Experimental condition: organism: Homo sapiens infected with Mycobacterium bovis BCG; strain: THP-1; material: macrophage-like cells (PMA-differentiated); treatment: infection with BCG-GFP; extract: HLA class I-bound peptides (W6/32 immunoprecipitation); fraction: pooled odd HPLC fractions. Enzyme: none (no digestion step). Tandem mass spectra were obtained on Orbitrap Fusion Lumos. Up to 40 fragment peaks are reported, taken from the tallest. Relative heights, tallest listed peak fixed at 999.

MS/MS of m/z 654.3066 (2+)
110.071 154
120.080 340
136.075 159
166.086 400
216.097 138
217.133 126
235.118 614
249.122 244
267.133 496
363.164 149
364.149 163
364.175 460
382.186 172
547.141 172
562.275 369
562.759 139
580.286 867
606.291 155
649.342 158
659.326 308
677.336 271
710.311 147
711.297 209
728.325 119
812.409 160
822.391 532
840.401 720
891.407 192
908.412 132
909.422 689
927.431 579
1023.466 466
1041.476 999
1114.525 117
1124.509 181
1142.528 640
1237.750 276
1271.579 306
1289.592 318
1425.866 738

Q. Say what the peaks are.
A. immonium H (110.071), immonium F (120.080), immonium Y (136.075), y1 (166.086), int(NT) (216.097), b2 (235.118), y2-H2O (249.122), y2 (267.133), y3-H2O (363.164), y3-NH3 (364.149), b3-H2O (364.175), b3 (382.186), b5-H2O (562.275), b10-H2O(2+) (562.759), b5 (580.286), a6 (649.342), b6-H2O (659.326), b6 (677.336), y6-H2O (710.311), y6-NH3 (711.297), y6 (728.325), a7 (812.409), b7-H2O (822.391), b7 (840.401), y8-H2O (908.412), b8-H2O (909.422), b8 (927.431), b9-H2O (1023.466), b9 (1041.476), a10 (1114.525), b10-H2O (1124.509), b10 (1142.528)

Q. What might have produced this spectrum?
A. HPFPTPYSNTF
How sure: 99%

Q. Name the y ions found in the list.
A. y1, y2 and y6.

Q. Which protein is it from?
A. Selenocysteine insertion sequence-binding protein 2-like (SECISBP2L, Q93073, Homo sapiens), residues 124 to 134.

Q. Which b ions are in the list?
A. b2, b3, b5, b6, b7, b8, b9 and b10.

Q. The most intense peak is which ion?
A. At m/z 1041.476 the ion is b9, which denotes the first 9 residues (HPFPTPYSN), charge 1+.